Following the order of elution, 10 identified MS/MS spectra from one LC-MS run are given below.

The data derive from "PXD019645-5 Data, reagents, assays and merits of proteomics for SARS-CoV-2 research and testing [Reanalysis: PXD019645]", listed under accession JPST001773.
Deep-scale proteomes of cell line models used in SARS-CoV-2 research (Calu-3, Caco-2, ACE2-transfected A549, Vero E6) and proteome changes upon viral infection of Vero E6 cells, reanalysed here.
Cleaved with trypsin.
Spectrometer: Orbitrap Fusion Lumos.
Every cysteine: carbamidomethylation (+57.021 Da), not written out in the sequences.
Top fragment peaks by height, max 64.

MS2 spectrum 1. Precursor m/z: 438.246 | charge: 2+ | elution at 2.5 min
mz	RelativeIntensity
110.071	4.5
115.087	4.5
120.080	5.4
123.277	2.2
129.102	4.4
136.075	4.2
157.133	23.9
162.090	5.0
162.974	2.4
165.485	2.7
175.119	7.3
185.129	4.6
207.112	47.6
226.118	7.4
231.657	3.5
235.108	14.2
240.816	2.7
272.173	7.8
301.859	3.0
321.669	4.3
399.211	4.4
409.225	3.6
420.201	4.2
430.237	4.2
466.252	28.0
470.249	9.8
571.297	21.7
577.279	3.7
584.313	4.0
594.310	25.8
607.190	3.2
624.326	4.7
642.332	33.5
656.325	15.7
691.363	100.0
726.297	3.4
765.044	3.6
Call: ALPQGHPR
Chance of being right: 99%
Identified fragments:
m/z 175.119: y1
m/z 272.173: y2
m/z 466.252: y4
m/z 594.310: y5
m/z 691.363: y6
m/z 185.129: b2
m/z 577.279: y5-NH3
m/z 157.133: a2
m/z 226.118: int. PQ
m/z 420.201: int. PQGH
m/z 110.071: H immonium

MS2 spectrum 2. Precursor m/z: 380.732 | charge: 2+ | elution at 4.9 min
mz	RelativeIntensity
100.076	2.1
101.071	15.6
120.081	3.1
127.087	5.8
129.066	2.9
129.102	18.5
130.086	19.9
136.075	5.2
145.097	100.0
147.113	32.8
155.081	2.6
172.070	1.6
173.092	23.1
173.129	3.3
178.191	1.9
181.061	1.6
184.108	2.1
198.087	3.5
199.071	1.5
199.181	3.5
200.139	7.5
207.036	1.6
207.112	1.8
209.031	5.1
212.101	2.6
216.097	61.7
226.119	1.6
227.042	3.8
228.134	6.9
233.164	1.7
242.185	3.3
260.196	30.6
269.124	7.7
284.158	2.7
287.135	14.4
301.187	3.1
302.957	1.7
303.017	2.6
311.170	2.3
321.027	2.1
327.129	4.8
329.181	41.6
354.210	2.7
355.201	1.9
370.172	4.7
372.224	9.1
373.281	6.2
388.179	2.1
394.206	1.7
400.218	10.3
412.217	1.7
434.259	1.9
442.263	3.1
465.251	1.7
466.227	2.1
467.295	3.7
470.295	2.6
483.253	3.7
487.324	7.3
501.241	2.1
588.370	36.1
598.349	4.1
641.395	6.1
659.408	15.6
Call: TATNLLK
Chance of being right: 90%
Alternative assignments: TATNIIK (prob. 10%)
I/L variants: identical fragment masses.
Identified fragments (top candidate):
m/z 147.113: y1
m/z 260.196: y2
m/z 373.281: y3
m/z 487.324: y4
m/z 588.370: y5
m/z 659.408: y6
m/z 173.092: b2
m/z 388.179: b4
m/z 129.102: y1-H2O
m/z 130.086: y1-NH3
m/z 242.185: y2-H2O
m/z 470.295: y4-NH3
m/z 641.395: y6-H2O
m/z 155.081: b2-H2O
m/z 370.172: b4-H2O
m/z 483.253: b5-H2O
m/z 145.097: a2
m/z 198.087: int. TN-H2O
m/z 200.139: int. NL-CO
m/z 216.097: int. TN
m/z 228.134: int. NL
m/z 269.124: int. ATN-H2O
m/z 287.135: int. ATN
m/z 311.170: int. TNL-H2O
m/z 329.181: int. TNL
m/z 400.218: int. ATNL
m/z 442.263: int. TNLL

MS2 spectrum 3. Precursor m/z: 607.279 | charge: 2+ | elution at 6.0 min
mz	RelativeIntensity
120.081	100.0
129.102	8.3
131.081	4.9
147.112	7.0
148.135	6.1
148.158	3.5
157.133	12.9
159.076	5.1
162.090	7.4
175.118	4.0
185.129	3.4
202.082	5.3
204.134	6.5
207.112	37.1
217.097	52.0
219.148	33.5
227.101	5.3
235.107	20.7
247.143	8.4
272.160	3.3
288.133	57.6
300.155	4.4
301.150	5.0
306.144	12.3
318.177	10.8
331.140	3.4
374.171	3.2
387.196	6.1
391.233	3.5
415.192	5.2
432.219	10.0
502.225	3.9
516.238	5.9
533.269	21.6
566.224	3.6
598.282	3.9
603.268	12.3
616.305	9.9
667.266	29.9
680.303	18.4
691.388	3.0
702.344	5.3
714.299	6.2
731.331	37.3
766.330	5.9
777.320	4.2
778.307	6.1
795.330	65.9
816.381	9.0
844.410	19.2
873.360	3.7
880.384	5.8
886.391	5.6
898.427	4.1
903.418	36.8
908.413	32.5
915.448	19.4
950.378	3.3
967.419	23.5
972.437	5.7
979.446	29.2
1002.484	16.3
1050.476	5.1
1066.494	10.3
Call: FSALDM[Oxidation]TNNGK
Chance of being right: 99%
Identified fragments:
m/z 147.112: y1
m/z 204.134: y2
m/z 318.177: y3
m/z 432.219: y4
m/z 533.269: y5
m/z 680.303: y6
m/z 795.330: y7
m/z 908.413: y8
m/z 979.446: y9
m/z 235.107: b2
m/z 306.144: b3
m/z 129.102: y1-H2O
m/z 301.150: y3-NH3
m/z 415.192: y4-NH3
m/z 616.305: y6-CH4SO
m/z 731.331: y7-CH4SO
m/z 777.320: y7-H2O
m/z 778.307: y7-NH3
m/z 844.410: y8-CH4SO
m/z 915.448: y9-CH4SO
m/z 1002.484: y10-CH4SO
m/z 217.097: b2-H2O
m/z 288.133: b3-H2O
m/z 207.112: a2
m/z 131.081: int. SA-CO
m/z 157.133: int. AL-CO
m/z 159.076: int. SA
m/z 185.129: int. AL
m/z 272.160: int. SAL
m/z 300.155: int. ALD
m/z 120.081: F immonium

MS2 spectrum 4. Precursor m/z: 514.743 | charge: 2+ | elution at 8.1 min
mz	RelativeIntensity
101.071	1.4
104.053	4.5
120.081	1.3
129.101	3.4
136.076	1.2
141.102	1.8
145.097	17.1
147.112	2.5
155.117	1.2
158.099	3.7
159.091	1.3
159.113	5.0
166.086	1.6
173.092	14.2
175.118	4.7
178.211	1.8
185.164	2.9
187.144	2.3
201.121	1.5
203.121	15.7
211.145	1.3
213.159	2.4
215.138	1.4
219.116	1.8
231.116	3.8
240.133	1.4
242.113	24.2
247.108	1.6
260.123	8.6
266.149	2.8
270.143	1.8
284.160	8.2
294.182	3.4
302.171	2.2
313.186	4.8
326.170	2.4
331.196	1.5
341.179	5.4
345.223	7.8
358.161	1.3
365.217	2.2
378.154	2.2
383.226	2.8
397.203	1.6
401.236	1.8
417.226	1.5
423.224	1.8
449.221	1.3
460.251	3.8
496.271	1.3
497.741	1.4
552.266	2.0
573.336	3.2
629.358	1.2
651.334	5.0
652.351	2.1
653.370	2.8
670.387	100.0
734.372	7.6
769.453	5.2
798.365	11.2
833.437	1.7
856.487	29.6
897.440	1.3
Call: MVM[Oxidation]VEEFK
Chance of being right: 99%
Identified fragments:
m/z 147.112: y1
m/z 294.182: y2
m/z 423.224: y3
m/z 552.266: y4
m/z 651.334: y5
m/z 326.170: y5++
m/z 798.365: y6
m/z 897.440: y7
m/z 449.221: y7++
m/z 231.116: b2
m/z 378.154: b3
m/z 129.101: y1-H2O
m/z 734.372: y6-CH4SO
m/z 833.437: y7-CH4SO
m/z 417.226: y7-CH4SO++
m/z 203.121: a2
m/z 104.053: M immonium
m/z 120.081: F immonium

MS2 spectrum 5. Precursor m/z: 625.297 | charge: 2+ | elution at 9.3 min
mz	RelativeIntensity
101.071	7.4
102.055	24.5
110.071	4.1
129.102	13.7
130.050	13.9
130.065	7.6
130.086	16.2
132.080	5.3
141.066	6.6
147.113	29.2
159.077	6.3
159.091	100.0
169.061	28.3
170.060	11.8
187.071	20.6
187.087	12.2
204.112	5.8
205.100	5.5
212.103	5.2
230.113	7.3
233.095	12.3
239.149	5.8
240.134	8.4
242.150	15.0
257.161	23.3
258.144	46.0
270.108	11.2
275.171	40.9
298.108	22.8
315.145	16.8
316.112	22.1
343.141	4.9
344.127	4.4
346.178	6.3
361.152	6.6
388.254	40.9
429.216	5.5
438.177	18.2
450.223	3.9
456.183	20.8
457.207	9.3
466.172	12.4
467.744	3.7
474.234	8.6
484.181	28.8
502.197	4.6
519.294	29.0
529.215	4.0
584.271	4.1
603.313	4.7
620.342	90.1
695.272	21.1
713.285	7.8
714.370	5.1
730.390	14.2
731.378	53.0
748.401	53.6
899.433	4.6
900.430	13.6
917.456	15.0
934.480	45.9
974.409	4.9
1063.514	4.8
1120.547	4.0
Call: EGEWQTMIQK
Chance of being right: 99%
Identified fragments:
m/z 147.113: y1
m/z 275.171: y2
m/z 388.254: y3
m/z 519.294: y4
m/z 620.342: y5
m/z 748.401: y6
m/z 934.480: y7
m/z 467.744: y7++
m/z 1063.514: y8
m/z 1120.547: y9
m/z 187.071: b2
m/z 316.112: b3
m/z 502.197: b4
m/z 129.102: y1-H2O
m/z 130.086: y1-NH3
m/z 257.161: y2-H2O
m/z 258.144: y2-NH3
m/z 603.313: y5-NH3
m/z 730.390: y6-H2O
m/z 731.378: y6-NH3
m/z 917.456: y7-NH3
m/z 169.061: b2-H2O
m/z 484.181: b4-H2O
m/z 713.285: b6-H2O
m/z 102.055: a1
m/z 159.077: a2
m/z 205.100: int. TM-CO
m/z 212.103: int. QT-H2O
m/z 230.113: int. QT
m/z 233.095: int. TM
m/z 242.150: int. IQ
m/z 315.145: int. WQ
m/z 343.141: int. QTM-H2O
m/z 346.178: int. TMI
m/z 361.152: int. QTM
m/z 474.234: int. QTMI
m/z 101.071: Q immonium
m/z 159.091: W immonium

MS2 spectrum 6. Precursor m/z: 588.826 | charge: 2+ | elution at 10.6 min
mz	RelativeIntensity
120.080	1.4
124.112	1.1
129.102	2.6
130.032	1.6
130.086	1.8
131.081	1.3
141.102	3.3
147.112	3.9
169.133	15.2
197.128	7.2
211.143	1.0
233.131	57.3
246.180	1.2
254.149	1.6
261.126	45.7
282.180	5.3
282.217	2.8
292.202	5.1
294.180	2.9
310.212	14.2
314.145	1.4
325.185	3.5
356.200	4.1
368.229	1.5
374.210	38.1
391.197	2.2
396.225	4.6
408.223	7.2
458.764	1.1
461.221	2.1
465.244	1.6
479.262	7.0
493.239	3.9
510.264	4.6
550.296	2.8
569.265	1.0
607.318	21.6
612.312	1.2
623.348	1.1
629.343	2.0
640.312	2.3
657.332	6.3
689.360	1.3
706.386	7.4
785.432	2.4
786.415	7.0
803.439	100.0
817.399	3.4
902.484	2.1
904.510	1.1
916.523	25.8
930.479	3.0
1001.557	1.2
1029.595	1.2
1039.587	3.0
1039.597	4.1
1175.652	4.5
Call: M[Oxidation]LLPPALYSR
Chance of being right: 90%
Identified fragments:
m/z 706.386: y6
m/z 803.439: y7
m/z 916.523: y8
m/z 458.764: y8++
m/z 261.126: b2
m/z 374.210: b3
m/z 689.360: y6-NH3
m/z 785.432: y7-H2O
m/z 786.415: y7-NH3
m/z 197.128: b2-CH4SO
m/z 310.212: b3-CH4SO
m/z 356.200: b3-H2O
m/z 233.131: a2
m/z 211.143: int. LP
m/z 282.180: int. PAL

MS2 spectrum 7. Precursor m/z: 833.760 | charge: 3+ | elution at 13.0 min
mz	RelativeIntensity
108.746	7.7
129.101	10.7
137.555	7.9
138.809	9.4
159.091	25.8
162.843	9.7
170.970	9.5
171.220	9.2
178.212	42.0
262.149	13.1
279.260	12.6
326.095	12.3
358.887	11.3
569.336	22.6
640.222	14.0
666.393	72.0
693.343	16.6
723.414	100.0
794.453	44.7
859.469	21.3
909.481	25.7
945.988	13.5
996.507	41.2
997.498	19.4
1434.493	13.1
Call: KASGSLLAMWNGSSLSDAGPPPISR
Chance of being right: 90%
Identified fragments:
m/z 262.149: y2
m/z 569.336: y5
m/z 666.393: y6
m/z 723.414: y7
m/z 794.453: y8
m/z 909.481: y9
m/z 996.507: y10
m/z 859.469: b9
m/z 159.091: W immonium

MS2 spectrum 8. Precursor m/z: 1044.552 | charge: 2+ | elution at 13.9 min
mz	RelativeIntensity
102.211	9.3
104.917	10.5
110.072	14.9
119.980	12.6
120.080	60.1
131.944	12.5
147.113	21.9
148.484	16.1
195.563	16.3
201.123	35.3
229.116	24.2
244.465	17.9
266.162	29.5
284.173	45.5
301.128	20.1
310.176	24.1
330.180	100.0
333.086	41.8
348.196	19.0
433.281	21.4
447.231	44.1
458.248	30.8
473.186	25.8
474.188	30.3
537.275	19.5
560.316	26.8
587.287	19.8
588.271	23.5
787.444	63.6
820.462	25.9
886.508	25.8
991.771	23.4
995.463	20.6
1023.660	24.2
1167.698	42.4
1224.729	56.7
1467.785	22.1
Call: VTFLCGDAGPLAVGAVIYHK
Chance of being right: 99%
Identified fragments:
m/z 147.113: y1
m/z 284.173: y2
m/z 447.231: y3
m/z 560.316: y4
m/z 787.444: y7
m/z 886.508: y8
m/z 1167.698: y11
m/z 1224.729: y12
m/z 1467.785: y15
m/z 201.123: b2
m/z 348.196: b3
m/z 266.162: y2-H2O
m/z 330.180: b3-H2O
m/z 301.128: int. YH
m/z 333.086: int. CGD
m/z 110.072: H immonium
m/z 120.080: F immonium

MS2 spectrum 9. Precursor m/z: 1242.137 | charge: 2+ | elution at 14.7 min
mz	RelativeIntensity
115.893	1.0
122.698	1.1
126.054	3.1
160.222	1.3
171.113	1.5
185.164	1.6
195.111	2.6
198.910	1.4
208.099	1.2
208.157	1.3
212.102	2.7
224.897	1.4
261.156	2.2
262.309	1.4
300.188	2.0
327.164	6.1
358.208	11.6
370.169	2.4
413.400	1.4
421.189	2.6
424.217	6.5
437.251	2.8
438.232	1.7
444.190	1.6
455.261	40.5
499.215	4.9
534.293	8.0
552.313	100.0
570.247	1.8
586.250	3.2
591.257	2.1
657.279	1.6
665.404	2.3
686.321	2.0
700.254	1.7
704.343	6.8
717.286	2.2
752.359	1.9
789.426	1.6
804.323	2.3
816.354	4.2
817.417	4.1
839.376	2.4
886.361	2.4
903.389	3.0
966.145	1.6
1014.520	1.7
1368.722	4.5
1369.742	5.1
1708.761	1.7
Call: VISPTGNEAM[Oxidation]VPSVCFLIPPPNK
Chance of being right: 90%
Identified fragments:
m/z 261.156: y2
m/z 358.208: y3
m/z 455.261: y4
m/z 552.313: y5
m/z 665.404: y6
m/z 1368.722: y12
m/z 300.188: b3
m/z 437.251: y4-H2O
m/z 438.232: y4-NH3
m/z 185.164: a2
m/z 195.111: int. PP
m/z 212.102: int. PN
m/z 370.169: int. PTGN
m/z 421.189: int. CFL
m/z 444.190: int. PSVC
m/z 499.215: int. PTGNE
m/z 570.247: int. PTGNEA
m/z 591.257: int. PSVCF
m/z 704.343: int. PSVCFL

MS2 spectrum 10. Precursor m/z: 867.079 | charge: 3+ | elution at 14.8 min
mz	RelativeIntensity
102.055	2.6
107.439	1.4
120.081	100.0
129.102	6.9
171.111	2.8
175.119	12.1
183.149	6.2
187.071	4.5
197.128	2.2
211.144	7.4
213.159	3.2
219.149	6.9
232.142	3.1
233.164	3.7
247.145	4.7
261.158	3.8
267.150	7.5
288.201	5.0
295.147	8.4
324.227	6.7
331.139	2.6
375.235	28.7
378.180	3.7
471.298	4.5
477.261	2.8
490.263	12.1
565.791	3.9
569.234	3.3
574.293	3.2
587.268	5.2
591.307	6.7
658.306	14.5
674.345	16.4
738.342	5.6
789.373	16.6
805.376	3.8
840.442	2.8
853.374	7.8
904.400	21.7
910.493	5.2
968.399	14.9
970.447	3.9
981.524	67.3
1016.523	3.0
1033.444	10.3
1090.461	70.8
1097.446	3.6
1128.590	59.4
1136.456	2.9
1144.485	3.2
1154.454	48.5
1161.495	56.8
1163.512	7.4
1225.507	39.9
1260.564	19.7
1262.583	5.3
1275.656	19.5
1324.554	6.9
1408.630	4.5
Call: AKEEEAPLLFFVAGEDDM[Oxidation]TDSLR
Chance of being right: 99%
Identified fragments:
m/z 175.119: y1
m/z 288.201: y2
m/z 375.235: y3
m/z 490.263: y4
m/z 591.307: y5
m/z 738.342: y6
m/z 853.374: y7
m/z 968.399: y8
m/z 1097.446: y9
m/z 1154.454: y10
m/z 1225.507: y11
m/z 1324.554: y12
m/z 587.268: b5
m/z 658.306: b6
m/z 378.180: b7++
m/z 981.524: b9
m/z 1128.590: b10
m/z 1275.656: b11
m/z 574.293: y5-NH3
m/z 674.345: y6-CH4SO
m/z 789.373: y7-CH4SO
m/z 904.400: y8-CH4SO
m/z 1033.444: y9-CH4SO
m/z 1090.461: y10-CH4SO
m/z 1136.456: y10-H2O
m/z 1161.495: y11-CH4SO
m/z 1260.564: y12-CH4SO
m/z 171.111: int. VA
m/z 183.149: int. PL-CO
m/z 187.071: int. GE
m/z 211.144: int. PL
m/z 219.149: int. FV-CO
m/z 233.164: int. LF-CO
m/z 247.145: int. FV
m/z 261.158: int. LF
m/z 324.227: int. PLL
m/z 471.298: int. PLLF
m/z 102.055: E immonium
m/z 120.081: F immonium